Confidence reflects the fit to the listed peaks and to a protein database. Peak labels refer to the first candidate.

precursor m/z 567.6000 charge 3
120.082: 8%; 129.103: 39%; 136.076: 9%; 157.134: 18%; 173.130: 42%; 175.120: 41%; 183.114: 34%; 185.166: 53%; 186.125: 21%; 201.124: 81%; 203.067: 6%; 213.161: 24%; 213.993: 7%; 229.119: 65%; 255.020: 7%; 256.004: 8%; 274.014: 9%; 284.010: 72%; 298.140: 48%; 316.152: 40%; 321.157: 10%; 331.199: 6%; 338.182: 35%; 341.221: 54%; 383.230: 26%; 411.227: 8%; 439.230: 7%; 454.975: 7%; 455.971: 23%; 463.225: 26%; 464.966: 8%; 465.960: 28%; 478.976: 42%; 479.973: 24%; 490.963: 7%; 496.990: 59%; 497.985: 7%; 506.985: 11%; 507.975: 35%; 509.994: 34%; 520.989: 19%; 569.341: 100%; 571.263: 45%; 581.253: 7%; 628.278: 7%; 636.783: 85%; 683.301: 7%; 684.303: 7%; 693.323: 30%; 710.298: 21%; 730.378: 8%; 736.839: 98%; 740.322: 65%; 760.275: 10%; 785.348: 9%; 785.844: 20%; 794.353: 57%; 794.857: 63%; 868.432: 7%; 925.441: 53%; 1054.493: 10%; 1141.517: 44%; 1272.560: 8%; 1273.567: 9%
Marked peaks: 175.120 (y1+ +R) | 338.182 (y2+ +Y) | 439.230 (y3+ +T) | 683.301 (y5+ +DE) | 740.322 (y6+ +G) | 868.432 (y7+ +K) | 925.441 (y8+ +G) | 463.225 (y8++) | 1054.493 (y9+ +E) | 1141.517 (y10+ +S) | 571.263 (y10++) | 1272.560 (y11+ +M) | 636.783 (y11++) | 693.323 (y12++ +L) | 736.839 (y13++ +S) | 794.353 (y14++ +D) | 229.119 (b2+ +LD) | 316.152 (b3+ +S) | 321.157 (y2-NH3+) | 628.278 (y11-NH3++) | 785.348 (y14-H2O++) | 785.844 (y14-NH3++) | 298.140 (b3-H2O+) | 411.227 (b4-H2O+) | 201.124 (a2+) | 186.125 (internal-GK) | 203.067 (internal-DS) | 136.076 (imm(Y)) | 794.857 (y14++ M+1) | 1273.567 (y11+ M+1)
Sequence: LDSLMSEGKGDETYR
Estimated confidence: very high, 99%
Molecular formula: C70H113N19O28S | Monoisotopic mass: 1699.7723 Da | Intensity explained: 54% | Backbone bonds with an ion: 13 of 14 | Protein: Dedicator of cytokinesis protein 4 (DOCK4, Q8N1I0) | Residues: 1114-1128 | Taxon: Homo sapiens

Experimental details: Material from Homo sapiens was analysed. Digest: trypsin. The experiment used HCD for fragmentation.